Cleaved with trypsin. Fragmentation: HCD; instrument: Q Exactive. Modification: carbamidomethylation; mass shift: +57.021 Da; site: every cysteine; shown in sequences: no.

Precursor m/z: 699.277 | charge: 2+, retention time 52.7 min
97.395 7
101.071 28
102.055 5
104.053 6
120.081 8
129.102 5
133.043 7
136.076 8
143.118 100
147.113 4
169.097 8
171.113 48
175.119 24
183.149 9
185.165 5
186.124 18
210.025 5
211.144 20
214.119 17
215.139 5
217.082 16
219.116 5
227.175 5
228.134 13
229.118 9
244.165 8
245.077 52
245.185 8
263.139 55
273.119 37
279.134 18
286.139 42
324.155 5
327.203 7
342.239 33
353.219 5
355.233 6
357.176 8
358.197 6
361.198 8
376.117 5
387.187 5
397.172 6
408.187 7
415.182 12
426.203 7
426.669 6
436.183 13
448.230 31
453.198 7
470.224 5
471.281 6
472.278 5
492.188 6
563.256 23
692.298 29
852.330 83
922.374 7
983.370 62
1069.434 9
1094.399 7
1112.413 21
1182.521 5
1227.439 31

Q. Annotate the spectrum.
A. 175.119 y1 +R; 361.198 y2 +W; 448.230 y3 +S; 563.256 y4 +D; 692.298 y5 +E; 852.330 y6 +C; 426.669 y6(2+); 983.370 y7 +M; 492.188 y7(2+); 1112.413 y8 +E; 1227.439 y9 +D; 171.113 b2 +GL; 286.139 b3 +D; 415.182 b4 +E; 1094.399 y8-H2O; 397.172 b4-H2O; 143.118 a2; 387.187 a4; 217.082 int(DE-CO); 229.118 int(LD); 245.077 int(DE); 376.117 int(DEM); 102.055 E immonium; 104.053 M immonium; 133.043 C(cam) immonium

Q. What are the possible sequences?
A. GLDEMCEDSWR (0.99)

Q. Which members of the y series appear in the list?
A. y1, y2, y3, y4, y5, y6, y7, y8 and y9.

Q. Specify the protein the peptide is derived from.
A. UDP-glucose 4-epimerase (PLOB_00017702, A0ABN8NIF9), residues 321 to 331.

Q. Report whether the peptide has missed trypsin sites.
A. It has none.

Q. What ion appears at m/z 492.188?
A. m/z 492.188: y7(2+), the last 7 residues (MCEDSWR), charge 2+.